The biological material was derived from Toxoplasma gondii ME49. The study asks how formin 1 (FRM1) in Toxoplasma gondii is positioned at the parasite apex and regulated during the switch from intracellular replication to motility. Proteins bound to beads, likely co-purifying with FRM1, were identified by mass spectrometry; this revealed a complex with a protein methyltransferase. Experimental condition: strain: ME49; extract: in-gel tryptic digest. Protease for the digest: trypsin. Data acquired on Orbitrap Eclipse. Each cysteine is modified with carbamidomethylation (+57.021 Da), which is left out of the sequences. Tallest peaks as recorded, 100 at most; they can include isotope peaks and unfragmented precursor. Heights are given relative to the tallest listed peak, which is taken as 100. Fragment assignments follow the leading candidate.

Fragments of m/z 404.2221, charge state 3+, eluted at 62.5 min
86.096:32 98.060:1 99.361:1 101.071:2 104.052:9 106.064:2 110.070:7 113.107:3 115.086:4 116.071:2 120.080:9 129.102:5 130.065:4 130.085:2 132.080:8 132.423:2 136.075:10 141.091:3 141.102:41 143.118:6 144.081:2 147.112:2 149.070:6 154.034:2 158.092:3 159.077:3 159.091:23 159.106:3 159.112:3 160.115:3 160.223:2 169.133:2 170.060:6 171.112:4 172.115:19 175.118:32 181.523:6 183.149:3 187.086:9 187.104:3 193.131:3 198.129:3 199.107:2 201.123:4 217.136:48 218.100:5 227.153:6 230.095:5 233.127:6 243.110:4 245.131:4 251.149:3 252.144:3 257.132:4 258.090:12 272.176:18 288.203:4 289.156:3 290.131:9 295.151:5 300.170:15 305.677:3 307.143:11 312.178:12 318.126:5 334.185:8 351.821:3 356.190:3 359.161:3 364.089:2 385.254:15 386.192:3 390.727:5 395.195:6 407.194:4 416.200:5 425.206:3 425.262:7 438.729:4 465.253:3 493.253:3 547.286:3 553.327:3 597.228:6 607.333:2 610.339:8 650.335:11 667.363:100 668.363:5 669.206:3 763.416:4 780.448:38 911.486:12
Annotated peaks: 175.118 [y1 +R]; 312.178 [y2 +H]; 425.262 [y3 +L]; 553.327 [y4 +Q]; 610.339 [y5 +G]; 305.677 [y5++]; 667.363 [y6 +G]; 334.185 [y6++]; 780.448 [y7 +I]; 390.727 [y7++]; 911.486 [y8 +M]; 300.170 [b2 +LW]; 158.092 [y1-NH3]; 295.151 [y2-NH3]; 650.335 [y6-NH3]; 763.416 [y7-NH3]; 272.176 [a2]; 143.118 [IG-CO internal]; 171.112 [IG internal]; 217.136 [MI-CO internal]; 243.110 [GGQ internal]; 245.131 [MI internal]; 251.149 [LH internal]; 290.131 [WM-CO internal]; 318.126 [WM internal]; 356.190 [IGGQ internal]; 86.096 [imm(L/I)]; 101.071 [imm(Q)]; 104.052 [imm(M)]; 110.070 [imm(H)]; 159.091 [imm(W)]; 668.363 [y6 isotope]
Assignment: LWMIGGQLHR
Chance of being right: 0.99
Next best: none in contention
Modifications: none
Calculated mass: 1209.6441 Da
Matched intensity: 59%
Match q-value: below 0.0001
Protein: U5 snRNP-associated subunit, putative (TGME49_205220, S8F2L2)
Species: Toxoplasma gondii
Neutral mass: 1209.644 Da
Order not shown by the fragments: L1-W2